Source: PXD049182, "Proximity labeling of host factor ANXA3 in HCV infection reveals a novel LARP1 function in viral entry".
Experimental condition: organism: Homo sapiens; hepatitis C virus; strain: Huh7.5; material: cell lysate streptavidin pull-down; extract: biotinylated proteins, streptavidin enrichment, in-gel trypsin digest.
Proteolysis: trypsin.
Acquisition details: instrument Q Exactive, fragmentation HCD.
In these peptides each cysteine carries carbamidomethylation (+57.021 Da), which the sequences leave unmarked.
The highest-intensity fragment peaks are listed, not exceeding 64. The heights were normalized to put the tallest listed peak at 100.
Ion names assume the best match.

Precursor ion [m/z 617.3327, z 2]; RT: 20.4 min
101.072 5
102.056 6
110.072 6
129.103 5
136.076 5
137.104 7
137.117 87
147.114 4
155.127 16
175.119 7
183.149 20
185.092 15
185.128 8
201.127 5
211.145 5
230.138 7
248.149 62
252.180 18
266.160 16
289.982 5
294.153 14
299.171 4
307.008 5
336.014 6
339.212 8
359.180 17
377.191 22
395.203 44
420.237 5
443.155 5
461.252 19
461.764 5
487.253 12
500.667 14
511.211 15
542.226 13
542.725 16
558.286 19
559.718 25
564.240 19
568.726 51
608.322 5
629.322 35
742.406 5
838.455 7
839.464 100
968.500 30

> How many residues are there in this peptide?
Number of residues: 11.

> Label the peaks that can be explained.
* 102.056 = a1
* 183.149 = internal PI-CO
* 185.128 = y1
* 211.145 = internal PI
* 248.149 = b2-H2O
* 266.160 = b2
* 299.171 = y2
* 377.191 = b3-H2O
* 395.203 = b3
* 420.237 = y8(2+)
* 487.253 = y4
* 558.286 = y5
* 608.322 = prec-H2O(2+)
* 629.322 = y6
* 742.406 = y7
* 839.464 = y8
* 968.500 = y9

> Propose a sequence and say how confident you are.
EK(+8)EPIAASTNR(+10)
Posterior probability: 0.99

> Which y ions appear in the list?
y1, y2, y4, y5, y6, y7, y8 and y9.

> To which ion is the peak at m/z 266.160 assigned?
The signal at m/z 266.160 is annotated b2: the first 2 residues (EK), charge 1+.